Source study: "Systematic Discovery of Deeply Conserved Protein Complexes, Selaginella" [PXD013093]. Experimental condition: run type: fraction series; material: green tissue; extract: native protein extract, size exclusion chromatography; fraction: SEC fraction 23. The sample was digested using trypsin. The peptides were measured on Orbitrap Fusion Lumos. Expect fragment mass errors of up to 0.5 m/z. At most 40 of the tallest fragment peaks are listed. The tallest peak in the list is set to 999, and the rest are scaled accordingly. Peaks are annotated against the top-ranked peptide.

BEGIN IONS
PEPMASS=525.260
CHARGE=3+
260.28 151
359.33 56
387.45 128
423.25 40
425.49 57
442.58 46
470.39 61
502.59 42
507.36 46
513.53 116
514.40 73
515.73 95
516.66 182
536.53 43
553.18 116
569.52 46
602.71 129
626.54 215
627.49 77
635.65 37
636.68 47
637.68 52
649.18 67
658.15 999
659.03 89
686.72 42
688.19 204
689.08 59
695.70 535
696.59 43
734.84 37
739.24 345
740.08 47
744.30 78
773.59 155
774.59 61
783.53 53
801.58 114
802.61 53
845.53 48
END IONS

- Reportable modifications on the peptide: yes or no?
  No, none.

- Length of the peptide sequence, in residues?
  Length: 14 residues.

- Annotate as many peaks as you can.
  260.28 y2, 387.45 y7++, 470.39 b4, 502.59 y9++, 553.18 y10++, 569.52 y5, 602.71 y11++, 626.54 y6, 627.49 y6 isotope, 658.15 b12++, 695.70 y12++, 739.24 y13++, 773.59 y7, 774.59 y7 isotope, 783.53 b7-H2O, 801.58 b7, 802.61 b7 isotope

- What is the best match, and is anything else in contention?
    PSWVTTEFGGHDIK: near certain, 99%

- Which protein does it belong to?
  Lysosomal Pro-X carboxypeptidase (SELMODRAFT_78660, D8QUX0), residues 369 to 382 (not unique: other genes encoding it, 1).

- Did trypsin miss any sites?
  None were missed.

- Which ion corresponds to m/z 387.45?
  Assignment for m/z 387.45: y7++, i.e. the last 7 residues (FGGHDIK), charge 2+.

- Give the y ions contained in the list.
  y2, y5, y6, y7, y9, y10, y11, y12 and y13.